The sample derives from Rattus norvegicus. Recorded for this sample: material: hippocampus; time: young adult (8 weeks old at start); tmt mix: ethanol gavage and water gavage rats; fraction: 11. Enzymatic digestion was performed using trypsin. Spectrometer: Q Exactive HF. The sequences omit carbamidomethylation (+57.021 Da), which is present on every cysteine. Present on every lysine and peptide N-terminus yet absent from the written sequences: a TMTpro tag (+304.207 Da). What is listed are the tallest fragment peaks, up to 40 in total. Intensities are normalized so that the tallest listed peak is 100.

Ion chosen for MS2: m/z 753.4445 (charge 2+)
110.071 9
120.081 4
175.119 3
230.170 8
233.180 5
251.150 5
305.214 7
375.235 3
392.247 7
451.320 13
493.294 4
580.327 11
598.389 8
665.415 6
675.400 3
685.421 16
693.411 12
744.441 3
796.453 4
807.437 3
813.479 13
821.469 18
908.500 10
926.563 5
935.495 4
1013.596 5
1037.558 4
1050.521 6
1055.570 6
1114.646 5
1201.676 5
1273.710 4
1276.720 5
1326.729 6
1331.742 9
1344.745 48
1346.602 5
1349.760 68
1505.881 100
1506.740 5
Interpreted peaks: {"y1 +K": 451.320, "y2 +F": 598.389, "y3 +S": 685.421, "y4 +Q": 813.479, "y5 +I": 926.563, "y6 +S": 1013.596, "y7 +T": 1114.646, "b1 +S": 392.247, "b2 +T": 493.294, "b3 +S": 580.327, "b4 +I": 693.411, "b5 +Q": 821.469, "b6 +S": 908.500, "b7 +F": 1055.570, "y4-NH3": 796.453, "b4-H2O": 675.400, "b7-H2O": 1037.558, "a4": 665.415, "p-H2O++": 744.441, "p": 1505.881, "imm F": 120.081, "whole tag": 305.214}
Leading candidate: STSIQSFK
Chance of being right: 99%
Chemical formula: C55[13C]14H114N12[15N]4O20; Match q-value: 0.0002; From protein: Plastin-3 (Pls3, Q63598); Protein positions: 538-545; Order not shown by the fragments: none